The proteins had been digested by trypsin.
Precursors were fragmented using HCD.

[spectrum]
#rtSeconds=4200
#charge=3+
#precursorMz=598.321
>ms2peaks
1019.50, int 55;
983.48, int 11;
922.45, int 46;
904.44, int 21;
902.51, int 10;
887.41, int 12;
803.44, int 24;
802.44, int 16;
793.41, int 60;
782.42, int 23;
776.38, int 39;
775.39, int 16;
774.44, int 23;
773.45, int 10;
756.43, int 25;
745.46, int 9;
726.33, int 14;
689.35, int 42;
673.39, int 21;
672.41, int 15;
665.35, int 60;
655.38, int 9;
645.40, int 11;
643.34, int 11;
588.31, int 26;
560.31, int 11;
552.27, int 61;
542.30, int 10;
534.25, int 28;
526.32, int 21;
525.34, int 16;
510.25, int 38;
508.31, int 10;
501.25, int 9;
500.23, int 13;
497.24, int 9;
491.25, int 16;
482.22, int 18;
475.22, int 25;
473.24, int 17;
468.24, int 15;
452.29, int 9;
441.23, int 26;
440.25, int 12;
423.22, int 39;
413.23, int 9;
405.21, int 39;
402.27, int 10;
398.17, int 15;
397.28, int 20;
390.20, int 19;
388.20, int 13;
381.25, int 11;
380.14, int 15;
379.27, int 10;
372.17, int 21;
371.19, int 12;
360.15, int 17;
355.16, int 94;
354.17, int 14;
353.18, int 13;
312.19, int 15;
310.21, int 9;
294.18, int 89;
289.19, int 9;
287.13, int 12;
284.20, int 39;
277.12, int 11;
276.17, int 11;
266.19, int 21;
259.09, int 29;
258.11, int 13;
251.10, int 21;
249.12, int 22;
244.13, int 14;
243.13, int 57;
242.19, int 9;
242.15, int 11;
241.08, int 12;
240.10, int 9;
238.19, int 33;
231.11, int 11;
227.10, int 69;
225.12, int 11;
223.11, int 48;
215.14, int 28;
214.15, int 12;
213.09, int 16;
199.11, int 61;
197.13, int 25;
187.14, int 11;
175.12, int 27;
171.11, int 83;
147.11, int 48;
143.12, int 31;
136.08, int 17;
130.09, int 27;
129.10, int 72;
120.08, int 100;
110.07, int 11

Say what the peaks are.
Imm-F = 120.08 | y1-H2O = 129.10 | y1-NH3 = 130.09 | y1 = 147.11 | b2-H2O = 266.19 | y2-H2O = 276.17 | b2 = 284.20 | y2 = 294.18 | int(EQI-H2O) = 353.18 | int(IEE-H2O) = 354.17 | int(PEQ) = 355.16 | int(EQI) = 371.19 | int(IEE) = 372.17 | b3-H2O = 379.27 | y6-H2O 2+ = 388.20 | int(IEF) = 390.20 | b3 = 397.28 | y3-H2O = 405.21 | y3 = 423.22 | int(PEQI) = 468.24 | int(IEFT) = 491.25 | int(EQIE) = 500.23 | y8-H2O 2+ = 501.25 | b4-H2O = 508.31 | y8 2+ = 510.25 | b4 = 526.32 | y4-H2O = 534.25 | y4 = 552.27 | a5 = 645.40 | b5-H2O = 655.38 | y5 = 665.35 | b5 = 673.39 | int(PEQIEE) = 726.33 | b6-H2O = 756.43 | b6 = 774.44 | y6-H2O = 775.39 | y6-NH3 = 776.38 | y6 = 793.41 | y7-H2O = 904.44 | y7 = 922.45 | y8 = 1019.50

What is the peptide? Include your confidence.
[+42.0106]-IKIEFTPEQIEEFK (99%)

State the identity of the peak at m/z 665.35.
Assignment for m/z 665.35: y5, i.e. the last 5 residues (IEEFK), charge 1+.

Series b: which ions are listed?
b2, b3, b4, b5 and b6.

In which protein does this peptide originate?
Myosin light chain 3 (MYL3, P08590), residues 42 to 55.